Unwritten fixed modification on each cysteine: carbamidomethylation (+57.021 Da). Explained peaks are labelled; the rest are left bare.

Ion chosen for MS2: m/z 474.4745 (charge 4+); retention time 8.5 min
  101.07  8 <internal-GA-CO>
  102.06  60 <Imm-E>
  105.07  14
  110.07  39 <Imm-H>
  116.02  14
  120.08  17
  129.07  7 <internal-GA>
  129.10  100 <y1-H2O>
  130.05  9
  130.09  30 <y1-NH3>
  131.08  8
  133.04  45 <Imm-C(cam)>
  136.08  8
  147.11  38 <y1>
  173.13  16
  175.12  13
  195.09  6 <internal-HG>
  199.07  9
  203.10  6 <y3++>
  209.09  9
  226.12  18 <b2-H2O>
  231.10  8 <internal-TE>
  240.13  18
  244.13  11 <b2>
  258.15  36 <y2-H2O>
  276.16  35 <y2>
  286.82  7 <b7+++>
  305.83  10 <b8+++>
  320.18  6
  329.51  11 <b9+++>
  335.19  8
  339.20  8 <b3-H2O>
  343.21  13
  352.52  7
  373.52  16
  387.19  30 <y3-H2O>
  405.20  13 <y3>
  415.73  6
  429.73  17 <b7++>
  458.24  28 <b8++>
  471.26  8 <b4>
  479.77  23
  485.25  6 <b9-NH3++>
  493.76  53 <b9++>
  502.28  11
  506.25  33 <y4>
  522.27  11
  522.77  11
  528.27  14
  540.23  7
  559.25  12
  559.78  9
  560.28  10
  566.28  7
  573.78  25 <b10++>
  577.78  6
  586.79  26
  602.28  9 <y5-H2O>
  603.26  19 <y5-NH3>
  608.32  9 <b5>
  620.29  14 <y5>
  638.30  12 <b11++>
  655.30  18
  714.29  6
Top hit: DKLNHLHGACENTEEK
Confidence in the match: 99%
PTMs: only the fixed ones | Formula: C77H123N25O29S | Theoretical neutral mass: 1893.8639 Da | Precursor mass error: +2.6 ppm | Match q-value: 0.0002 | Protein match: Myosin-9-like (LOC116295300, A0A6P8I228) | Observed mass: 1893.869 Da | Stretches of unproven order: D1-K2, L3-N4, L6-H7

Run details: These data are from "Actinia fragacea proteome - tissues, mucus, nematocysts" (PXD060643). The sample was obtained from Actinia fragacea. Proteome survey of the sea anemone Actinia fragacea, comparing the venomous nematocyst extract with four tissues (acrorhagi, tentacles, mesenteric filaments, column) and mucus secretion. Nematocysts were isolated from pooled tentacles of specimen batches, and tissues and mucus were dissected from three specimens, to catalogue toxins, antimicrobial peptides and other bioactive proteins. Recorded for this sample: extract: SDT buffer protein extract, trypsin digest. Proteins were proteolysed with trypsin. Precursors were fragmented using HCD; instrument: Q Exactive HF.